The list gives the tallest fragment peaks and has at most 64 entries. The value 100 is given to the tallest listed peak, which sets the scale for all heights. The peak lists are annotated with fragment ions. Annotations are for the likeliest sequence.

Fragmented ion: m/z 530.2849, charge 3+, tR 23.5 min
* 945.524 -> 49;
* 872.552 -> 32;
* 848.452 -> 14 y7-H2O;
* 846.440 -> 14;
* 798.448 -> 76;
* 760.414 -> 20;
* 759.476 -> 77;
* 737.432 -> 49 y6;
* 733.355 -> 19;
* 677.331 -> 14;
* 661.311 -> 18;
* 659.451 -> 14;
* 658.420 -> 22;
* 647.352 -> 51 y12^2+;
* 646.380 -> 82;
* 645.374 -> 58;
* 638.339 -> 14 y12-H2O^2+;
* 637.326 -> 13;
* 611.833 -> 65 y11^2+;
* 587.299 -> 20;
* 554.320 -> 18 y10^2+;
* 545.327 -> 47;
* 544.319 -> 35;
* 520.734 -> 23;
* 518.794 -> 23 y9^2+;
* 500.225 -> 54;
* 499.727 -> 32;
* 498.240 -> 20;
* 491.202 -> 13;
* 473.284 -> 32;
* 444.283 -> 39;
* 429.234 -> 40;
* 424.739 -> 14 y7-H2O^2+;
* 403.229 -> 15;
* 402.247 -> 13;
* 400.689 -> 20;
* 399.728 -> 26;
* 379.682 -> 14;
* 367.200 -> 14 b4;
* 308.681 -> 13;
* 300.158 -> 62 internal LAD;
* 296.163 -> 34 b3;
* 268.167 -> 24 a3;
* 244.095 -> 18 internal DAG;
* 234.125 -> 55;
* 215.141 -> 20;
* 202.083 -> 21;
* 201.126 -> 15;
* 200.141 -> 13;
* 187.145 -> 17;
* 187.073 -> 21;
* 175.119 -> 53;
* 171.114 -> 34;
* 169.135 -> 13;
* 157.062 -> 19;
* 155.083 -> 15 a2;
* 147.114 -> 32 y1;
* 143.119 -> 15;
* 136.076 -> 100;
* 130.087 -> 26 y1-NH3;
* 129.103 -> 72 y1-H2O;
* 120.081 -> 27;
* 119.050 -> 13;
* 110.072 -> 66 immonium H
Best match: [Gln->pyro-Glu]-QALADAGLEPKDIHK
Confidence in the match: 90%
Elemental formula: C70H113N19O23
Theoretical neutral mass: 1587.8257 Da
Intensity explained: 30%
Bond coverage: 6 of 14
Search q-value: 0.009

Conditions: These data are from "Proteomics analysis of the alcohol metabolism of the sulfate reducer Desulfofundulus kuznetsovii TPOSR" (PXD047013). This one is from Desulfofundulus sp. TPOSR. Recorded for this sample: strain: TPOSR (DSM 110707); genome: GCF_011393055.1; material: cells; treatment: lactate (20 mM) as electron donor; time: mid-exponential phase. Digested with trypsin. Run on Orbitrap Exploris 480, fragmented with HCD.